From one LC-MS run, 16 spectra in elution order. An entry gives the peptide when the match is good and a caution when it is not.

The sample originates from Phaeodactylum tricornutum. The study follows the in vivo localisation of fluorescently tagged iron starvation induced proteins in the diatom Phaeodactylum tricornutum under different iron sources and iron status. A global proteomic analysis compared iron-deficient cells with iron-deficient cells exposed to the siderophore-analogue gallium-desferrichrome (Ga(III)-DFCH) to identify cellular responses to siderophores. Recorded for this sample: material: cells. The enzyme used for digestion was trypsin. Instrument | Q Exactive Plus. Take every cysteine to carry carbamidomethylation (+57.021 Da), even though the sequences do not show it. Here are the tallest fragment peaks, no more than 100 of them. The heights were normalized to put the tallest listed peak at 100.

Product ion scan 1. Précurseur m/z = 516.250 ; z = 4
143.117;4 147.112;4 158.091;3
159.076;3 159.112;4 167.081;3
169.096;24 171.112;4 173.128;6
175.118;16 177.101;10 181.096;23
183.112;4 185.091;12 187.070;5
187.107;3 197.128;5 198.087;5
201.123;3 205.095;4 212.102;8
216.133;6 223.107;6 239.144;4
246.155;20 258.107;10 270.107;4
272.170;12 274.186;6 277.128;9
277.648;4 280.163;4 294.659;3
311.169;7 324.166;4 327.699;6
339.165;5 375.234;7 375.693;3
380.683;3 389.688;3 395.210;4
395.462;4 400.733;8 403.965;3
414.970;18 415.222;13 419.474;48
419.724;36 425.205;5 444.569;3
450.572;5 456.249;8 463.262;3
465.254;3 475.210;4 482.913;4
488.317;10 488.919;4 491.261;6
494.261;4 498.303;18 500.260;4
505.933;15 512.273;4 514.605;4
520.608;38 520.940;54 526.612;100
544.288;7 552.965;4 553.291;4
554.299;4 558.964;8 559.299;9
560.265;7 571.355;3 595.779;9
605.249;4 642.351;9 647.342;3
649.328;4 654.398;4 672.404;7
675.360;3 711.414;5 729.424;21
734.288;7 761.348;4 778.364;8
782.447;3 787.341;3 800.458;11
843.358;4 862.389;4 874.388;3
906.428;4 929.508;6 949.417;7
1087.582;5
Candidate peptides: unknown

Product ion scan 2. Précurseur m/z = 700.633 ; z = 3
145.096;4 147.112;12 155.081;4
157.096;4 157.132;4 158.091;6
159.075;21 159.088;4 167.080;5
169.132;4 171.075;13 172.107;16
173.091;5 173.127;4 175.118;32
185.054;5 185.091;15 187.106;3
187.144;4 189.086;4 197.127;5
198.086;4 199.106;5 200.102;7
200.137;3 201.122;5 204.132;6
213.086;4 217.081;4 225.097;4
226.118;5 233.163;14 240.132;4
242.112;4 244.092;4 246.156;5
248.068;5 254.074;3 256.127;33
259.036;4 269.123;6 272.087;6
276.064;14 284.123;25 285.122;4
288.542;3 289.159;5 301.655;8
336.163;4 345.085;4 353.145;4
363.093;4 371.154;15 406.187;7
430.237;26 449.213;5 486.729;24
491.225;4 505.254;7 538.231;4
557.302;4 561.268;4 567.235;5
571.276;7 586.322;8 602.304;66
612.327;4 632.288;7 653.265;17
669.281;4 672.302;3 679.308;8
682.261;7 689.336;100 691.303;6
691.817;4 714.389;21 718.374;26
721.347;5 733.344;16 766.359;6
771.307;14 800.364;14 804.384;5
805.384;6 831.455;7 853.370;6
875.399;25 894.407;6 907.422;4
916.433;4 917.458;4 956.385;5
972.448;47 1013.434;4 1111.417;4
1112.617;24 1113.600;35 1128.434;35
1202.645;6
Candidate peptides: unknown

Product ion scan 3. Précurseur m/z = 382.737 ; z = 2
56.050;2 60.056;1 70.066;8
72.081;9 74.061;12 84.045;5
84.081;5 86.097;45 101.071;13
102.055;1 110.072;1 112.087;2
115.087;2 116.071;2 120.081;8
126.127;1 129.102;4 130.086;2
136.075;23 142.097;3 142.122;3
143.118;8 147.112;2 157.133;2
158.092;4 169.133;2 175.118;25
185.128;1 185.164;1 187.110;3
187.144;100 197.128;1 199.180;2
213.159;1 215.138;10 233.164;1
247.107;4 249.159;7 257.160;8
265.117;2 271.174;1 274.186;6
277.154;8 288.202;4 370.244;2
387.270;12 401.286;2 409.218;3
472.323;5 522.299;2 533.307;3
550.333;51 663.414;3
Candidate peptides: no confident match

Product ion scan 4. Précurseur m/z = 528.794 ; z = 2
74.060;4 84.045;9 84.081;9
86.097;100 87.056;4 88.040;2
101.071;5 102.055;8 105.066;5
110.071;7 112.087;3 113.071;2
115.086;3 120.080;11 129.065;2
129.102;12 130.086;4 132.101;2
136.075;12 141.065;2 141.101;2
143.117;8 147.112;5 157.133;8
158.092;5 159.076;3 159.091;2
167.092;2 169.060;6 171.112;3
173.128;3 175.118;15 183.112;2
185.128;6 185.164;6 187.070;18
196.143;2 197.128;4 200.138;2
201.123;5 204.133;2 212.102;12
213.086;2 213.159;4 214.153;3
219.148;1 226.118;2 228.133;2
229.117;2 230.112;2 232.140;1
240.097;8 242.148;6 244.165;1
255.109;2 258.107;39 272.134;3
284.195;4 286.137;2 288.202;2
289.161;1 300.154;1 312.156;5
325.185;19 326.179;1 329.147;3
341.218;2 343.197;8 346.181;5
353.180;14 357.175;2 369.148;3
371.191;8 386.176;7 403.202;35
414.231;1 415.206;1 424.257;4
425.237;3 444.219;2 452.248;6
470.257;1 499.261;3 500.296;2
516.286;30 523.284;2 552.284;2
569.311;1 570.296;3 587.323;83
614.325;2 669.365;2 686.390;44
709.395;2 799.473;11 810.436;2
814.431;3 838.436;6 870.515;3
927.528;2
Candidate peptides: unknown

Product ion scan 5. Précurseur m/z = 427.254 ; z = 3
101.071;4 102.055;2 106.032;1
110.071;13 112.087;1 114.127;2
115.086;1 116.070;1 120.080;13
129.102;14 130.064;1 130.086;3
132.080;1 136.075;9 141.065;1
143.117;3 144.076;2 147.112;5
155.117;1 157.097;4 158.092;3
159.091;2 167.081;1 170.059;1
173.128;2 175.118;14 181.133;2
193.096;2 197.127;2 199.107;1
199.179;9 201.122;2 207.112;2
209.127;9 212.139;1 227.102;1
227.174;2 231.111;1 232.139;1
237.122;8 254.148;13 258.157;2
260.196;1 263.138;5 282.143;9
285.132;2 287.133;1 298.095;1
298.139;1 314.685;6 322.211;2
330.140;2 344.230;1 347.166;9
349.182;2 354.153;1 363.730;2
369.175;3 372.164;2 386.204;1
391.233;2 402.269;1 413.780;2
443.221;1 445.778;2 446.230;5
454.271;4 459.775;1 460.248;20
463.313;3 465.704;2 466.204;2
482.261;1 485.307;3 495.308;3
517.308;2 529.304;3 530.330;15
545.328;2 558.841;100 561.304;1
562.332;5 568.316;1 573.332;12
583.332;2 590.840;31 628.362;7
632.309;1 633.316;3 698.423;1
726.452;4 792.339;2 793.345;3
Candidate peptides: none found

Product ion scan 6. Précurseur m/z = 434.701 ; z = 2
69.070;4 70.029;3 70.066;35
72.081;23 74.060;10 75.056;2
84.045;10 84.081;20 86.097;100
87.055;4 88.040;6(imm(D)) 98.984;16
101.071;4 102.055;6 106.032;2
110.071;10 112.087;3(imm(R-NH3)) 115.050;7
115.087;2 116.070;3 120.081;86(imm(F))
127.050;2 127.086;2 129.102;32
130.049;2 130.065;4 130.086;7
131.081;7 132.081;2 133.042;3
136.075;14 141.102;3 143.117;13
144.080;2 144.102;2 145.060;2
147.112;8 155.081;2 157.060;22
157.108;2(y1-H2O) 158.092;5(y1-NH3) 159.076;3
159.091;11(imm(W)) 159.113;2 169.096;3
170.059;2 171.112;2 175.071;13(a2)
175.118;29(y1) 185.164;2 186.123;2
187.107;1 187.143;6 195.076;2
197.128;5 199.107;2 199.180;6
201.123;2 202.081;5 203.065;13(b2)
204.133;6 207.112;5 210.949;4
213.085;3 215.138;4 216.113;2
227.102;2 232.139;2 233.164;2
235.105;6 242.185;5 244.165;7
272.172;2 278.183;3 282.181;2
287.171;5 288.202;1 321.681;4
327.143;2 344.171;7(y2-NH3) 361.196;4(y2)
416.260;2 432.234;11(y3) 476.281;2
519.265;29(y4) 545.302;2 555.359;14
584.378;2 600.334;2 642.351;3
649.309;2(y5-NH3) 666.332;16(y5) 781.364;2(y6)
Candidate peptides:
#1 SDFSAWR (0.95)

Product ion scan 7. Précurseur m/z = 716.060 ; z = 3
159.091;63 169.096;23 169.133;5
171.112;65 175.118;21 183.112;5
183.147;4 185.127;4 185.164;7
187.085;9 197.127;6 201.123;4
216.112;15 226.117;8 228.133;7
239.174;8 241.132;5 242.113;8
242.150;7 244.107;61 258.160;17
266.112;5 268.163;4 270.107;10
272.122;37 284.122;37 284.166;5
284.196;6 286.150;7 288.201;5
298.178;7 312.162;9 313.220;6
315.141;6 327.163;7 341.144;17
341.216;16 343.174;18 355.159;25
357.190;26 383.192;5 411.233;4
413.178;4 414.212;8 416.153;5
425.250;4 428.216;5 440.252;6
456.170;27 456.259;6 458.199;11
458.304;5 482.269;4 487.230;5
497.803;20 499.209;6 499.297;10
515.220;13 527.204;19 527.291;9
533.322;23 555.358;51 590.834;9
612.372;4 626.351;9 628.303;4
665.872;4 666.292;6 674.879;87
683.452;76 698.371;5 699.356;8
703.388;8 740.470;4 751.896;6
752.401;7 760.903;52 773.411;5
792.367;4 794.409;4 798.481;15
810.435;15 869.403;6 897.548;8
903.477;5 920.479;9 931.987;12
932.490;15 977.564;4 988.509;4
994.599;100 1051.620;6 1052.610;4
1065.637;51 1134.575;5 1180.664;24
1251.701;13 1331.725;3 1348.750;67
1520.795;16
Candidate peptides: not identified

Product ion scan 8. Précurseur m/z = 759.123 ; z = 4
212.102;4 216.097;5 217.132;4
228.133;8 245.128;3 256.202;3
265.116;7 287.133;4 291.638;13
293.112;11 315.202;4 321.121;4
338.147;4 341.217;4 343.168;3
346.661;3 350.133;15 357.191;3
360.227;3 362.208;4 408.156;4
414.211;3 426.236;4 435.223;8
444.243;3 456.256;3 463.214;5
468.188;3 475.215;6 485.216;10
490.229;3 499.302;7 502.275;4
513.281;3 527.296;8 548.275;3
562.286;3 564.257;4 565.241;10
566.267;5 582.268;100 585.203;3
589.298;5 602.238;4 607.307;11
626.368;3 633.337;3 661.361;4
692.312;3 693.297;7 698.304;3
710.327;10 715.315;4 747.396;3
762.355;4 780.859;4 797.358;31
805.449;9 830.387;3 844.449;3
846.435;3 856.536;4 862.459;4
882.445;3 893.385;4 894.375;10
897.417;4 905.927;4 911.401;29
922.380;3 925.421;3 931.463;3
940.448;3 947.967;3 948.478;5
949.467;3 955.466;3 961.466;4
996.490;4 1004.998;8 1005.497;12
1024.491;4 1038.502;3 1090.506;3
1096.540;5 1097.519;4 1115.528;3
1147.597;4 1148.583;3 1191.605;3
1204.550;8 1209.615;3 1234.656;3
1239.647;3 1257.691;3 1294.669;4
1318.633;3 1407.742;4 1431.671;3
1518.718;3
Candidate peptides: no reliable match

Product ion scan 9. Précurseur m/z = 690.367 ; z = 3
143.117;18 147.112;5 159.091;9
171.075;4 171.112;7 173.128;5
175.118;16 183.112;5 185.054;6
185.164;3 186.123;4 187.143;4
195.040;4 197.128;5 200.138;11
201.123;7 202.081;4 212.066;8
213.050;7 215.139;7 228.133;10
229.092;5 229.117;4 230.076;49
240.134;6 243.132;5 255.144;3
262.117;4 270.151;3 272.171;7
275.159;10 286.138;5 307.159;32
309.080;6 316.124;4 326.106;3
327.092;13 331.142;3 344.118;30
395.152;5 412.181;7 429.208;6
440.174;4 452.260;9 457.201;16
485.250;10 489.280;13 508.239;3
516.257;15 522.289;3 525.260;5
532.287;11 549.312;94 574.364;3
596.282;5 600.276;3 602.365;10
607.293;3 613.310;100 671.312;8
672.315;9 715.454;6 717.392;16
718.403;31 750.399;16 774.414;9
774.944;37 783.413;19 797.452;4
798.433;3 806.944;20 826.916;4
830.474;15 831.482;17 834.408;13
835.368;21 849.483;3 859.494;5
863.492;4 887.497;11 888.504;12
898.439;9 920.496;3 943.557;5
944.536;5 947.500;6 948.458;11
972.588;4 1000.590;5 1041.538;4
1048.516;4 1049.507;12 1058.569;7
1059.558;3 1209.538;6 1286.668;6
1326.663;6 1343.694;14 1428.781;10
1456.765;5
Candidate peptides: unidentified

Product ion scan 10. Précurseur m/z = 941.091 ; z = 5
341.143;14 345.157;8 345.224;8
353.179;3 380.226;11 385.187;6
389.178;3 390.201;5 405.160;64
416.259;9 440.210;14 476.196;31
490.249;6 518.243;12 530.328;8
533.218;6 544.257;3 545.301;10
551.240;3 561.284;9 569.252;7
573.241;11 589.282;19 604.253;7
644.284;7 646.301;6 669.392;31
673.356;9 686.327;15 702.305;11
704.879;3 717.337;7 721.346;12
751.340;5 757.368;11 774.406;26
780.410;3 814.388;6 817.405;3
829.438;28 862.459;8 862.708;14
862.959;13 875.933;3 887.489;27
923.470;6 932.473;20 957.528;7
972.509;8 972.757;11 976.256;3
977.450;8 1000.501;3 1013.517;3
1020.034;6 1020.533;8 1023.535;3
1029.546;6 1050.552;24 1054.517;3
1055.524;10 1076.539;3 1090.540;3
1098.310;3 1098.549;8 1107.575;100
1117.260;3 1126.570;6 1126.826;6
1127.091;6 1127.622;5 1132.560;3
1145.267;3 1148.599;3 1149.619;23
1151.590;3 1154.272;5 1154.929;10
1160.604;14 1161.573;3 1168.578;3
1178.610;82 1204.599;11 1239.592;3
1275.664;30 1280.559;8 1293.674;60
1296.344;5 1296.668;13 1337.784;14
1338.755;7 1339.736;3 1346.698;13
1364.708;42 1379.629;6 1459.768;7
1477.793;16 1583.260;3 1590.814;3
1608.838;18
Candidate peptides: unassigned

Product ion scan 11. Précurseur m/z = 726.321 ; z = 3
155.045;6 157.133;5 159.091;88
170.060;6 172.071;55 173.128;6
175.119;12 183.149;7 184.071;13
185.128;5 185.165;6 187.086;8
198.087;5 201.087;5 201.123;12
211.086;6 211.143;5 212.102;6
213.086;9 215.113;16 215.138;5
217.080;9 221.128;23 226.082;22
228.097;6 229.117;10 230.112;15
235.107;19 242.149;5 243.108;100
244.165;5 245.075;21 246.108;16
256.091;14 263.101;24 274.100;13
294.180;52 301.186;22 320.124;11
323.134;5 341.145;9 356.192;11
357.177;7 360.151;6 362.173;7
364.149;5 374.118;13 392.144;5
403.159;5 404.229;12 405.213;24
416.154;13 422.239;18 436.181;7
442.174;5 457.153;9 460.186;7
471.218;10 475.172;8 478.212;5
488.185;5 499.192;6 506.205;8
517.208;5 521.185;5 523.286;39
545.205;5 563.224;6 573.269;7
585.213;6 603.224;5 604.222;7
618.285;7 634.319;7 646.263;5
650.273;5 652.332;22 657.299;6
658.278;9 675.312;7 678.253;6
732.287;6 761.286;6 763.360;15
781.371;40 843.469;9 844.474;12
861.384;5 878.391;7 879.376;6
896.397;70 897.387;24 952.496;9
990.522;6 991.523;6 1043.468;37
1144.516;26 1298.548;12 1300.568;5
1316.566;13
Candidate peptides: not identified

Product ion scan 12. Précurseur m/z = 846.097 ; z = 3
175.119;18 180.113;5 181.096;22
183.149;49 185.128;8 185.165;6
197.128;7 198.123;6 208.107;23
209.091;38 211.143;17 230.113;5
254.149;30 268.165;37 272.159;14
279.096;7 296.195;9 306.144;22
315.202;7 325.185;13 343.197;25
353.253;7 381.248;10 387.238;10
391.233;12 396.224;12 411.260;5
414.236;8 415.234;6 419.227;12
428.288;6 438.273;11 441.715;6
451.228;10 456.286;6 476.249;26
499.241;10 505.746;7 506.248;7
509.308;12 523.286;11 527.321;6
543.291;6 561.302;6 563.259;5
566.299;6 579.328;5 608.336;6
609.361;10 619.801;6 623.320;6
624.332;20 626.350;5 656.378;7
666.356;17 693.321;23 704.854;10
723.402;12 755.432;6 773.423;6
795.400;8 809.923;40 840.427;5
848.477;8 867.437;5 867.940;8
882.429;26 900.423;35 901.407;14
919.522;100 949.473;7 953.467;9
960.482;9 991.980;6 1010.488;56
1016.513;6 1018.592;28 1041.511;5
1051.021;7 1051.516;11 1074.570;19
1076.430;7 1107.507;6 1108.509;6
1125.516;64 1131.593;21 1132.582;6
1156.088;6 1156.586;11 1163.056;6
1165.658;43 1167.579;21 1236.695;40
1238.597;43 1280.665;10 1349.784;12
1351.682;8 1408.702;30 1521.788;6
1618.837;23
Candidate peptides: unknown
Several fragments fit a peptide of similar m/z: GTLALAFVPVVTGTAFK/2 at m/z 846.49, with b3 272.159, b4 343.197, y5 523.286, b6 527.321, y6 624.332, y7 723.402, y9 919.522, y10 1018.592, y11 1165.658, y12 1236.695, y13 1349.784

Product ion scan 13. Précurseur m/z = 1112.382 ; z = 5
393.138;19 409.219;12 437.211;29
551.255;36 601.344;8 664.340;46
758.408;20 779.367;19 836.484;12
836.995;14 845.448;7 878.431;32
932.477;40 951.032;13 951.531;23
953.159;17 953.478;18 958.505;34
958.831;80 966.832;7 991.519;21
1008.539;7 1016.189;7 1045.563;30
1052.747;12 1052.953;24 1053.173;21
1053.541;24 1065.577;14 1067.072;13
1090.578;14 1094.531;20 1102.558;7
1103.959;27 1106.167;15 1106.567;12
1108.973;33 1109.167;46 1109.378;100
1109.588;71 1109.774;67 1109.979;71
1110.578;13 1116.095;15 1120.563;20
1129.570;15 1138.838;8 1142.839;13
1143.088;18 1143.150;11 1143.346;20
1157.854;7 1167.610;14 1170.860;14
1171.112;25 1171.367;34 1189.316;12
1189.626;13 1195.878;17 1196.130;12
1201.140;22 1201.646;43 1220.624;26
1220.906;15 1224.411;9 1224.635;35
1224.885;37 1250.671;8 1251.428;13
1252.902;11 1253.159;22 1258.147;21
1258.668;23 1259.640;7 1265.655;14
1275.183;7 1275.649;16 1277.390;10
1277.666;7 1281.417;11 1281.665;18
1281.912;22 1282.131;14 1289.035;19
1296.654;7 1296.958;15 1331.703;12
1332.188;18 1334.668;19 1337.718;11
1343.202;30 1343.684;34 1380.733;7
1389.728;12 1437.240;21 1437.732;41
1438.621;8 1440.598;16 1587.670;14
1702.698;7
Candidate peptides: no peptide assigned

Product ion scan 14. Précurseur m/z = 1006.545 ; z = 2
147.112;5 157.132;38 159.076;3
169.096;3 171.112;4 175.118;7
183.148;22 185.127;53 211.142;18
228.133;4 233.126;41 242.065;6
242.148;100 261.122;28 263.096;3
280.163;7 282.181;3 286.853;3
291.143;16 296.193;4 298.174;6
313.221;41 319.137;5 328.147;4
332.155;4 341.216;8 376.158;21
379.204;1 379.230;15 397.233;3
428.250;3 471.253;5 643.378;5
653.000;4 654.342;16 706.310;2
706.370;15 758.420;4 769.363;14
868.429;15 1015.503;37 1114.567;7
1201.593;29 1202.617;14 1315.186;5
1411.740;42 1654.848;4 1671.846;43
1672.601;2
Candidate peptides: none found

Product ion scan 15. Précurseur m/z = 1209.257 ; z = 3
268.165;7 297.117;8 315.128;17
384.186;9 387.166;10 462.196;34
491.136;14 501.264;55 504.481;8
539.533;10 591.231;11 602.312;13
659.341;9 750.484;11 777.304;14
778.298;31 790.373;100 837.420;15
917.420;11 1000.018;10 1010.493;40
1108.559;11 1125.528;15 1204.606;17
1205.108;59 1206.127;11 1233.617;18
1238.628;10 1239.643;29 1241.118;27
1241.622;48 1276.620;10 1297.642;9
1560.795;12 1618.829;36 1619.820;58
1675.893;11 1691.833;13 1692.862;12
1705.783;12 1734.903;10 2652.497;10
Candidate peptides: no reliable match

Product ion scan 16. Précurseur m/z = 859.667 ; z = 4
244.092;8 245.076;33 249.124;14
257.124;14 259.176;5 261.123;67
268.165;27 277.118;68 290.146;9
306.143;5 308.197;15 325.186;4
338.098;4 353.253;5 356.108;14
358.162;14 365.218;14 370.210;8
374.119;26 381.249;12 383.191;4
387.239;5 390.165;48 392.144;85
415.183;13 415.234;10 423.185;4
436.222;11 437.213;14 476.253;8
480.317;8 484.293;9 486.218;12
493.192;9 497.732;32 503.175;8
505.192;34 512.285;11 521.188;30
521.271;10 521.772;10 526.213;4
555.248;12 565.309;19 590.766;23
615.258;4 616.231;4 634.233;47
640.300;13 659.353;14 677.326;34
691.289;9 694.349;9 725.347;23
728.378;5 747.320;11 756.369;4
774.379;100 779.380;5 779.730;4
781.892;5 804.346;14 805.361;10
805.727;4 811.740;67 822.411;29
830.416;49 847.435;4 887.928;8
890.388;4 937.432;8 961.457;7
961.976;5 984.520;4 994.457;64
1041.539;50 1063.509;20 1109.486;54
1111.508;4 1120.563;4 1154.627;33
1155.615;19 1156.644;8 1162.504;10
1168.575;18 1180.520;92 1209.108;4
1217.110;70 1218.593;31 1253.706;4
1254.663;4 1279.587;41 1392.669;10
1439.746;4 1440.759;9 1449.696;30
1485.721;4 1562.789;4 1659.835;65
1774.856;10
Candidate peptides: unidentified